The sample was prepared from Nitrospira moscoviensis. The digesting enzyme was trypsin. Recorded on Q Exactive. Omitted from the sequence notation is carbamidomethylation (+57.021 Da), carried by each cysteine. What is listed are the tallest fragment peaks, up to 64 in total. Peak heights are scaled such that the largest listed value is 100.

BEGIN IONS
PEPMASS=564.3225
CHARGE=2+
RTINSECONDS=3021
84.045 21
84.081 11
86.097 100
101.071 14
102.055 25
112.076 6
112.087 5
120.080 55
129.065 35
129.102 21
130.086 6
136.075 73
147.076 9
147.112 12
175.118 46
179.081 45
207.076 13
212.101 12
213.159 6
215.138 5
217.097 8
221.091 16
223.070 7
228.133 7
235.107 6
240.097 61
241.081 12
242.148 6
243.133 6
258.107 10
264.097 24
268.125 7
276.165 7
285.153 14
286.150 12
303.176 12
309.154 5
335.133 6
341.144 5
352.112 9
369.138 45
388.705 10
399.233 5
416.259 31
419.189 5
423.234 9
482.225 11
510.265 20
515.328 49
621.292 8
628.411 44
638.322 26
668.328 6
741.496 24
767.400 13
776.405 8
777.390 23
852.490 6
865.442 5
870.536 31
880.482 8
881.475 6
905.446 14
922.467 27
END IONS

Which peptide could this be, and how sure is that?
EQELLVLQR [99%]

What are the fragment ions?
175.118 [y1+], 303.176 [y2+], 416.259 [y3+], 515.328 [y4+], 628.411 [y5+], 741.496 [y6+], 870.536 [y7+], 258.107 [b2+], 286.150 [y2-NH3+], 399.233 [y3-NH3+], 240.097 [b2-H2O+], 241.081 [b2-NH3+], 369.138 [b3-H2O+], 482.225 [b4-H2O+], 102.055 [a1+], 213.159 [internal-LV], 215.138 [internal-EL-CO], 242.148 [internal-LQ], 243.133 [internal-EL], 84.045 [immonium E-H2O], 86.097 [immonium L/I], 101.071 [immonium Q], 112.087 [immonium R-NH3]

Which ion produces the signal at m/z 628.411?
Identity of m/z 628.411: y5+ - the last 5 residues (LVLQR), charge 1+.

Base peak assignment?
At m/z 86.097: immonium L/I, corresponding to the immonium ion of leucine or isoleucine.

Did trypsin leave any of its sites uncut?
Zero.